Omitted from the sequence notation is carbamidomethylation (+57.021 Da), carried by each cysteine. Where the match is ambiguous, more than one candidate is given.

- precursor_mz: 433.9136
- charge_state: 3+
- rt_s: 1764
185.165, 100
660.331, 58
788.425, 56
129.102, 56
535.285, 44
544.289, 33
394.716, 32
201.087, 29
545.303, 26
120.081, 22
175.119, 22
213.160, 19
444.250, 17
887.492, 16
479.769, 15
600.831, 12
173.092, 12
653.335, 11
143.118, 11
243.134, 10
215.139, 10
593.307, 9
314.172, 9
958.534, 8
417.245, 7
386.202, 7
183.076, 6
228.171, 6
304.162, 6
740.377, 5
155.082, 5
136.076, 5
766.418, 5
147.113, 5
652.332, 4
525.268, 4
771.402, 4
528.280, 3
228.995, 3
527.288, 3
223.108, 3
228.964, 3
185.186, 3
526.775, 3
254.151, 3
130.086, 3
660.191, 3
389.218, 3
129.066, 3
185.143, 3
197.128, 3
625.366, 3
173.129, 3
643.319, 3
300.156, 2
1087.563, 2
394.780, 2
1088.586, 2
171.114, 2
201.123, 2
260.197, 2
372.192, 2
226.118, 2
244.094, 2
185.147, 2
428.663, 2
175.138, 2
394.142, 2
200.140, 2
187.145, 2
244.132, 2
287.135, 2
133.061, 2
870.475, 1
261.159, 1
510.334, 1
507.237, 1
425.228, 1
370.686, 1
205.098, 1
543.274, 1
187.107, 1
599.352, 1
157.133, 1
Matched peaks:
- 175.119: y1 +R
- 304.162: y2 +E
- 417.245: y3 +L
- 545.303: y4 +Q
- 660.331: y5 +D
- 788.425: y6 +K
- 394.716: y6++
- 887.492: y7 +V
- 444.250: y7++
- 958.534: y8 +A
- 479.769: y8++
- 544.289: y9++ +E
- 600.831: y10++ +I
- 213.160: b2 +VI
- 287.135: y2-NH3
- 527.288: y4-H2O
- 528.280: y4-NH3
- 771.402: y6-NH3
- 386.202: y6-NH3++
- 870.475: y7-NH3
- 535.285: y9-H2O++
- 185.165: a2
- 143.118: internal AV-CO
- 171.114: internal AV
- 173.092: internal EA-CO
- 183.076: internal EA-H2O
- 201.087: internal EA
- 215.139: internal IE-CO
- 228.171: internal VK
- 243.134: internal IE
- 244.094: internal DQ
- 300.156: internal EAV
- 314.172: internal IEA
Peptide call: VIEAVKDQLER
P(correct): 99%
Other contenders: none close
Mods: none | Error: -0.3 ppm | Intensity explained: 73% | Bond coverage: 10 of 10 | Order not fixed by the main ion series: none

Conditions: Sample conditions: organism: Metallosphaera javensis and Candidatus Micrarchaeota ARM-1; material: whole cells; treatment: co-culture with symbiont ARM-1. Peptides were generated by digestion with trypsin. Run on Orbitrap Exploris 480, fragmented with HCD.